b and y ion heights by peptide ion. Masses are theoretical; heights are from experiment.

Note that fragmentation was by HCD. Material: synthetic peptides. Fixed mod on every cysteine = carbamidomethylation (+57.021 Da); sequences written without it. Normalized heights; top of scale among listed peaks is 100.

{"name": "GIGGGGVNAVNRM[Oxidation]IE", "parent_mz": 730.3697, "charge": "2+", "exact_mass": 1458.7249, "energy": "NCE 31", "data": {"148.0604": [17, "y_1"], "171.1128": [21, "b_2"], "228.1343": [8, "b_3"], "261.1445": [13, "y_2"], "285.1557": [11, "b_4"], "342.1772": [7, "b_5"], "399.1987": [10, "b_6"], "408.1799": [5, "y_3"], "498.2671": [14, "b_7"], "526.7834": [6, "b_12^2"], "531.2740": [6, "y_9^2"], "559.7848": [2, "y_10^2"], "564.2810": [23, "y_4"], "588.2955": [4, "y_11^2"], "600.3011": [18, "b_13^2"], "612.3100": [9, "b_8"], "616.8062": [5, "y_12^2"], "645.3170": [17, "y_13^2"], "656.8431": [7, "b_14^2"], "678.3239": [78, "y_5"], "683.3471": [8, "b_9"], "701.8590": [3, "y_14^2"], "777.3923": [52, "y_6"], "782.4155": [6, "b_10"], "848.4294": [47, "y_7"], "896.4584": [2, "b_11"], "962.4724": [100, "y_8"], "1052.5596": [8, "b_12"], "1061.5408": [16, "y_9"], "1118.5623": [15, "y_10"], "1175.5837": [14, "y_11"], "1199.5950": [4, "b_13"], "1232.6052": [6, "y_12"], "1289.6267": [36, "y_13"]}}

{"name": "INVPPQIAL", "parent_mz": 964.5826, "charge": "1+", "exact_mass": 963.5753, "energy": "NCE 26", "data": {"228.1343": [2, "b_2"], "327.2027": [1, "b_3"], "424.2554": [2, "b_4"], "541.3344": [3, "y_5"], "638.3872": [100, "y_6"], "649.3668": [5, "b_6"], "737.4556": [12, "y_7"], "762.4509": [19, "b_7"], "833.4880": [8, "b_8"]}}

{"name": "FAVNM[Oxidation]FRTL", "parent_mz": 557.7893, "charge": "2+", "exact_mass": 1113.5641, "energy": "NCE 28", "data": {"132.1019": [3, "y_1"], "219.1128": [99, "b_2"], "233.1496": [8, "y_2"], "318.1812": [13, "b_3"], "342.1809": [3, "y_5^2"], "389.2507": [14, "y_3"], "399.2024": [16, "y_6^2"], "432.2242": [3, "b_4"], "441.7182": [5, "b_7^2"], "448.7366": [28, "y_7^2"], "484.2551": [8, "y_8^2"], "492.2420": [4, "b_8^2"], "536.3191": [37, "y_4"], "579.2595": [4, "b_5"], "683.3545": [27, "y_5"], "797.3975": [100, "y_6"], "882.4291": [5, "b_7"], "896.4658": [68, "y_7"], "967.5030": [20, "y_8"]}}

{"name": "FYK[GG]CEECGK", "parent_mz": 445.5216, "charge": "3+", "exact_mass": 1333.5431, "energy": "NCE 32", "data": {"147.1128": [15, "y_1"], "204.1343": [37, "y_2"], "277.1421": [3, "b_3^2"], "311.1390": [14, "b_2"], "364.1649": [69, "y_3"], "391.6440": [4, "y_6^2"], "493.2075": [46, "y_4"], "512.7130": [22, "y_7^2"], "553.2769": [8, "b_3"], "594.2446": [9, "y_8^2"], "622.2501": [47, "y_5"], "713.3076": [2, "b_4"], "782.2808": [100, "y_6"], "1024.4187": [3, "y_7"]}}

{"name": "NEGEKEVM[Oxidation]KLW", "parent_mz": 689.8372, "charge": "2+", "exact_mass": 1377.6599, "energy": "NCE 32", "data": {"205.0972": [47, "y_1"], "244.0928": [74, "b_2"], "301.1143": [19, "b_3"], "318.1812": [55, "y_2"], "430.1569": [23, "b_4"], "446.2762": [22, "y_3"], "467.2028": [2, "b_8^2"], "475.2624": [5, "y_7^2"], "531.2502": [20, "b_9^2"], "539.7837": [5, "y_8^2"], "558.2518": [9, "b_5"], "568.2944": [20, "y_9^2"], "587.7922": [100, "b_10^2"], "593.3116": [12, "y_4"], "632.8157": [8, "y_10^2"], "687.2944": [29, "b_6"], "786.3629": [40, "b_7"], "821.4226": [9, "y_6"], "933.3982": [45, "b_8"], "949.5176": [13, "y_7"], "1061.4932": [28, "b_9"], "1078.5602": [2, "y_8"], "1135.5817": [16, "y_9"], "1174.5773": [3, "b_10"]}}

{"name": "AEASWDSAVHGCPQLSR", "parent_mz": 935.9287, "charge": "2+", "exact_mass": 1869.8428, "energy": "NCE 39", "data": {"175.1190": [31, "y_1"], "201.0870": [71, "b_2"], "262.1510": [12, "y_2"], "272.1241": [17, "b_3"], "359.1561": [13, "b_4"], "375.2350": [5, "y_3"], "477.7323": [26, "y_8^2"], "600.3464": [48, "y_5"], "760.3770": [18, "y_6"], "800.3702": [5, "y_14^2"], "817.3985": [97, "y_7"], "954.4574": [100, "y_8"], "1053.5259": [34, "y_9"], "1124.5630": [17, "y_10"], "1211.5950": [35, "y_11"], "1326.6219": [25, "y_12"], "1512.7012": [4, "y_13"]}}

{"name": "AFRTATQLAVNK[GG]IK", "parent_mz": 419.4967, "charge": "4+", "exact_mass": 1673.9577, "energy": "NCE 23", "data": {"147.1128": [32, "y_1"], "219.1128": [7, "b_2"], "260.1969": [41, "y_2"], "274.1530": [7, "b_5^2"], "300.5273": [2, "y_7^3"], "308.6925": [7, "y_4^2"], "324.6768": [14, "b_6^2"], "343.2135": [5, "y_8^3"], "358.2267": [14, "y_5^2"], "375.2139": [9, "b_3"], "388.7061": [39, "b_7^2"], "393.7452": [16, "y_6^2"], "445.2481": [45, "b_8^2"], "450.2873": [32, "y_7^2"], "476.2616": [7, "b_4"], "480.7667": [24, "b_9^2"], "502.3347": [30, "y_3"], "530.3009": [7, "b_10^2"], "535.3141": [4, "y_13^3"], "547.2987": [33, "b_5"], "600.3589": [7, "y_10^2"], "616.3777": [100, "y_4"], "648.3464": [28, "b_6"], "715.4461": [52, "y_5"], "776.4050": [49, "b_7"], "786.4832": [25, "y_6"], "889.4890": [10, "b_8"], "899.5673": [5, "y_7"], "960.5261": [9, "b_9"]}}

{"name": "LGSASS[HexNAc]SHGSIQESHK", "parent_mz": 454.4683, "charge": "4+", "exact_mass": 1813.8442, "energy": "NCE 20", "data": {"147.1128": [2, "y_1"], "171.1128": [100, "b_2"], "258.1448": [22, "b_3"], "314.6561": [7, "y_5^2"], "329.1819": [10, "b_4"], "371.2037": [11, "y_3"], "443.2249": [9, "y_8^2"], "494.2225": [15, "b_9^2"], "496.2305": [3, "y_12^3"], "500.2463": [44, "y_4"], "511.7543": [9, "y_9^2"], "519.9095": [3, "y_13^3"], "548.9202": [21, "y_14^3"], "555.2703": [10, "y_10^2"], "567.9273": [26, "y_15^3"], "628.3049": [9, "y_5"], "700.3260": [3, "y_11^2"], "722.8312": [16, "b_13^2"], "743.8420": [7, "y_12^2"], "885.4424": [3, "y_8"]}}

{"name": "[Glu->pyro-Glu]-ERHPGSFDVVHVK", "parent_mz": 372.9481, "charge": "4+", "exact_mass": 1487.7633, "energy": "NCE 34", "data": {"147.1128": [22, "y_1"], "192.1237": [11, "y_3^2"], "203.1033": [12, "b_3^2"], "241.6579": [5, "y_4^2"], "246.1812": [28, "y_2"], "251.6297": [4, "b_4^2"], "265.1295": [4, "b_7^3"], "268.1404": [100, "b_2"], "280.1404": [23, "b_5^2"], "291.1921": [2, "y_5^2"], "323.6564": [38, "b_6^2"], "362.1977": [2, "y_10^3"], "383.2401": [52, "y_3"], "397.1906": [8, "b_7^2"], "405.1993": [86, "b_3"], "454.7041": [99, "b_8^2"], "465.7558": [1, "y_8^2"], "482.3085": [28, "y_4"], "502.2521": [1, "b_4"], "559.2736": [13, "b_5"], "581.3770": [7, "y_5"], "646.3056": [15, "b_6"], "696.4039": [13, "y_6"], "793.3740": [4, "b_7"], "843.4723": [2, "y_7"], "908.4009": [37, "b_8"], "1007.4694": [3, "b_9"]}}

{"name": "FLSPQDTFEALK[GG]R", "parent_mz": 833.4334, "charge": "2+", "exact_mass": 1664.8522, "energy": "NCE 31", "data": {"175.1190": [8, "y_1"], "261.1598": [18, "b_2"], "348.1918": [8, "b_3"], "417.2568": [7, "y_2"], "530.3409": [7, "y_3"], "601.3780": [15, "y_4"], "611.3148": [4, "y_9^2"], "659.8411": [100, "y_10^2"], "703.3572": [40, "y_11^2"], "730.4206": [17, "y_5"], "877.4890": [19, "y_6"], "978.5367": [22, "y_7"], "1093.5636": [35, "y_8"], "1221.6222": [11, "y_9"], "1318.6750": [27, "y_10"], "1405.7070": [11, "y_11"]}}

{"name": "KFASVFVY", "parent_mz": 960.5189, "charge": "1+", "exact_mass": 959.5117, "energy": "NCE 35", "data": {"182.0812": [10, "y_1"], "276.1707": [33, "b_2"], "281.1496": [13, "y_2"], "347.2078": [65, "b_3"], "428.2180": [5, "y_3"], "434.2398": [35, "b_4"], "533.3082": [100, "b_5"], "680.3766": [76, "b_6"], "779.4450": [51, "b_7"]}}

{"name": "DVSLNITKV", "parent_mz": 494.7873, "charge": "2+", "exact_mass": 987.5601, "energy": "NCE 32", "data": {"118.0863": [8, "y_1"], "215.1026": [67, "b_2"], "246.1812": [46, "y_2"], "302.1347": [21, "b_3"], "347.2289": [54, "y_3"], "460.3130": [17, "y_4"], "574.3559": [38, "y_5"], "687.4399": [17, "y_6"], "774.4720": [100, "y_7"]}}

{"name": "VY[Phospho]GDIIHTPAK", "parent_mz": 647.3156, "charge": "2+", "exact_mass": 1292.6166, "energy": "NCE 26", "data": {"147.1128": [19, "y_1"], "218.1499": [3, "y_2"], "315.2027": [85, "y_3"], "343.1053": [94, "b_2"], "400.1268": [9, "b_3"], "416.2504": [49, "y_4"], "439.6940": [3, "b_7^2"], "476.2665": [14, "y_9^2"], "490.2179": [6, "b_8^2"], "515.1537": [51, "b_4"], "553.3093": [53, "y_5"], "574.2628": [16, "b_10^2"], "597.7814": [85, "y_10^2"], "628.2378": [38, "b_5"], "666.3933": [55, "y_6"], "741.3219": [22, "b_6"], "779.4774": [27, "y_7"], "878.3808": [50, "b_7"], "894.5043": [11, "y_8"], "951.5258": [100, "y_9"], "979.4285": [38, "b_8"], "1147.5183": [24, "b_10"], "1194.5554": [27, "y_10"]}}